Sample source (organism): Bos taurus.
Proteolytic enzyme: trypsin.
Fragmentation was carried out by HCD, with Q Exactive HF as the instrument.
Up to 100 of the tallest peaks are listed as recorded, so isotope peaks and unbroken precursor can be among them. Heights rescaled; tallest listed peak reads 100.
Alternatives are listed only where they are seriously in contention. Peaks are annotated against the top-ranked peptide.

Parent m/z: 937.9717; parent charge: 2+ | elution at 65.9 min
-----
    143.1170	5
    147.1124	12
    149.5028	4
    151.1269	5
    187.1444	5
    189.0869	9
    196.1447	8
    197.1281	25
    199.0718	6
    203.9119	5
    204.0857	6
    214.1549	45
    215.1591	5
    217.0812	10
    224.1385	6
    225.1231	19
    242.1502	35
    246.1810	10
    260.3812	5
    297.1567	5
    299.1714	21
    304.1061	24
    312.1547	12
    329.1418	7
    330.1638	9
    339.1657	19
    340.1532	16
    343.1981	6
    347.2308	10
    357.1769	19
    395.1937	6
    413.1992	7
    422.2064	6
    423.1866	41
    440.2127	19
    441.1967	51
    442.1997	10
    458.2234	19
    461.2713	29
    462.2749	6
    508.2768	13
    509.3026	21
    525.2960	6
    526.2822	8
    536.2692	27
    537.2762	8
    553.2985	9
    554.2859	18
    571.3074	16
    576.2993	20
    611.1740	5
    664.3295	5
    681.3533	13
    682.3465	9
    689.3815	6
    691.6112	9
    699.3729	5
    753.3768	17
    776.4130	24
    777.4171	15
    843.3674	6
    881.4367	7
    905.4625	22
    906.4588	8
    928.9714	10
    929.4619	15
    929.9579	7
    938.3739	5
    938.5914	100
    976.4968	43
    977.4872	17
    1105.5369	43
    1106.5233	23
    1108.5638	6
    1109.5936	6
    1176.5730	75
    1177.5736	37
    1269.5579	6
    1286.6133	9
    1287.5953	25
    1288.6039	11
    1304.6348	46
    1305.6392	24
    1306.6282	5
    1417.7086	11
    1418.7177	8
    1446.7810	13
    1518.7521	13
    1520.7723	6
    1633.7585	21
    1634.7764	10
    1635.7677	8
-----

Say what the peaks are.
y11+ (1176.57), b4-NH3+ (441.20), y12+ (1304.63), a2+ (214.15), y9+ (976.50), y10+ (1105.54), y11+ iso1 (1177.57), b2+ (242.15), y4+ (461.27), y12-NH3+ (1287.60), y7+ (776.41), y12+ iso1 (1305.64), y8+ (905.46), y5+ (576.30), b4-H2O+ (440.21), b4+ (458.22), b2-NH3+ (225.12), b3-H2O+ (339.17), b3+ (357.18), b5-NH3+ (554.29), b7-NH3+ (753.38), b5+ (571.31), b3-NH3+ (340.15), precursor-NH3++ (929.46), y7+ iso1 (777.42), b6-H2O+ (681.35), y14+ (1518.75), y1+ (147.11), internal LDT-H2O (312.15), y13+ (1417.71), y12-NH3+ iso1 (1288.60), internal DT (217.08), y2+ (246.18), y3+ (347.23), precursor-H2O++ (928.97), b4-NH3+ iso1 (442.20), b5-H2O+ (553.30), b6-NH3+ (682.35), y12-H2O+ (1286.61), internal DT-CO (189.09), internal LDT (330.16), y8+ iso1 (906.46), y13+ iso1 (1418.72), b8-H2O+ (881.44), precursor-NH3++ iso1 (929.96), b2-H2O+ (224.14), internal TLQ (343.20), y6+ (689.38), internal DT-H2O (199.07), y4+ iso1 (462.27), a2+ iso1 (215.16), b6+ (699.37)

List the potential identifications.
QLDTLQAEAESLDNTVK
Probability correct: 99%
Close rivals: none close

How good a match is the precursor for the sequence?
Calculated m/z 937.9707 implies an error of +1.0 ppm.